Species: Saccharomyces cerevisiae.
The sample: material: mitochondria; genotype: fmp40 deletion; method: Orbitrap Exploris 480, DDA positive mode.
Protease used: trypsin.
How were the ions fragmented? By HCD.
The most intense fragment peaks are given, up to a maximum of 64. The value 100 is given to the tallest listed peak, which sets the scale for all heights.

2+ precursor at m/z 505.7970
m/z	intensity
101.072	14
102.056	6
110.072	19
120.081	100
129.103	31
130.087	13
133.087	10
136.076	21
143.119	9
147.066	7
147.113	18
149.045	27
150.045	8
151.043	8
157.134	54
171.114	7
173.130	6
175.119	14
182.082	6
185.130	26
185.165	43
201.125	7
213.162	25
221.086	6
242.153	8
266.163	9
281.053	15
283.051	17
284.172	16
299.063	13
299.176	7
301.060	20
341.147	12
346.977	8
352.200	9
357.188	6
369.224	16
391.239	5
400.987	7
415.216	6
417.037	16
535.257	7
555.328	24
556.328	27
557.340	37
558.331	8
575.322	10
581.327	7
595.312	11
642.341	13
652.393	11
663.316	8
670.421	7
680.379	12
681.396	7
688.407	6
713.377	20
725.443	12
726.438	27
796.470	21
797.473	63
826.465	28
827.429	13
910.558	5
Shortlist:
1. AILANLMHK (high, 99%)
Modified residues: none; Monoisotopic mass: 1009.5743 Da; Mass error: +5.1 ppm; Matched intensity: 24%; Bonds covered: 6 of 8; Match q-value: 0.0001; Neutral mass: 1009.579 Da; Stretches of unproven order: A1-I2, N5-L6
Peaks accounted for:
  157.134 a2
  129.103 y1-H2O
  826.465 y7
  185.130 b2
  713.377 y6
  110.072 H immonium
  147.113 y1
  284.172 y2
  130.087 y1-NH3
  642.341 y5
  266.163 y2-H2O
  415.216 y3
  357.188 y6²⁺